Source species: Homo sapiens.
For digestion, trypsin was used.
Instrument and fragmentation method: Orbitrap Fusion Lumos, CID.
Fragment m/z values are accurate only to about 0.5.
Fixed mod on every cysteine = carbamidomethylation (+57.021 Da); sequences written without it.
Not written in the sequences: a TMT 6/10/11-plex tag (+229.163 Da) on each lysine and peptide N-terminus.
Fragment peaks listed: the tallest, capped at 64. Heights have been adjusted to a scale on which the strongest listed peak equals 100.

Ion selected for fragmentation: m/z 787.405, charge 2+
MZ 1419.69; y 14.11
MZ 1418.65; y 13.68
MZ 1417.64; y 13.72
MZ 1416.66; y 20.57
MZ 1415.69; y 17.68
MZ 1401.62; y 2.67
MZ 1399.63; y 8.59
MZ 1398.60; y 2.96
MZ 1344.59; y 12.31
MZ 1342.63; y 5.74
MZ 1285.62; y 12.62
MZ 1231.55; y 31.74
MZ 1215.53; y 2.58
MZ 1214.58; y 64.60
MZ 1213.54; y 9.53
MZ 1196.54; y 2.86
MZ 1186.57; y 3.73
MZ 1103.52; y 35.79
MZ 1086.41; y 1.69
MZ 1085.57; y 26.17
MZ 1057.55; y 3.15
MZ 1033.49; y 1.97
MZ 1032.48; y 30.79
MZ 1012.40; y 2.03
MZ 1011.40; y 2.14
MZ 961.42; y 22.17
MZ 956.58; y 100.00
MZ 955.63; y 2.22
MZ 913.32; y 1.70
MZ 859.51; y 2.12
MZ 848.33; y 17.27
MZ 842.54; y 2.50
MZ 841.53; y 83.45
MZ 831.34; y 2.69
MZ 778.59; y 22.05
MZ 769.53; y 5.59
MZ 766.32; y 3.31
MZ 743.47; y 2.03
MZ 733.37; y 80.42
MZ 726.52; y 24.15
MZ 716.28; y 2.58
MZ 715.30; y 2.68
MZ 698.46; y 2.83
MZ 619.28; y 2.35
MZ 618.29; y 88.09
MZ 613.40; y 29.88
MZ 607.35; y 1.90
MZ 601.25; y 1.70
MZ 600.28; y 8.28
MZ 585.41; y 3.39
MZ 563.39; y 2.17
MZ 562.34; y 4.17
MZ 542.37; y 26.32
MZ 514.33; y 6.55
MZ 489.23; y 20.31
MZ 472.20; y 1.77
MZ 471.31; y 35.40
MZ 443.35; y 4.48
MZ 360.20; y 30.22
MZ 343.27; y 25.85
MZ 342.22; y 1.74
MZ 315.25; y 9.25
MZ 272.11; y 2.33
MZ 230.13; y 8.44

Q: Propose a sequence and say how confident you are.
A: LQAALDDEEAGGR
Certainty: confident, 99%

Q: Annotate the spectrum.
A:
956.58 → b7
618.29 → y6
841.53 → b6
733.37 → y7
1214.58 → b9
1103.52 → y11
471.31 → b2
1231.55 → y12
1032.48 → y10
360.20 → y4
613.40 → b4
542.37 → b3
1085.57 → b8
343.27 → b1
726.52 → b5
961.42 → y9
778.59 → prec-18^2
489.23 → y5
848.33 → y8
1285.62 → b10
1213.54 → y12-18
315.25 → a1
1399.63 → b12
600.28 → y6-18
514.33 → a3
1342.63 → b11
443.35 → a2
1186.57 → a9
585.41 → a4
1057.55 → a8
1196.54 → b9-18
698.46 → a5
831.34 → y8-17
715.30 → y7-18
1215.53 → b9 isotope
842.54 → b6 isotope
619.28 → y6 isotope
272.11 → y3-17
1033.49 → y10 isotope
342.22 → y4-18

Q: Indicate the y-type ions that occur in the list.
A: y4, y5, y6, y7, y8, y9, y10, y11 and y12.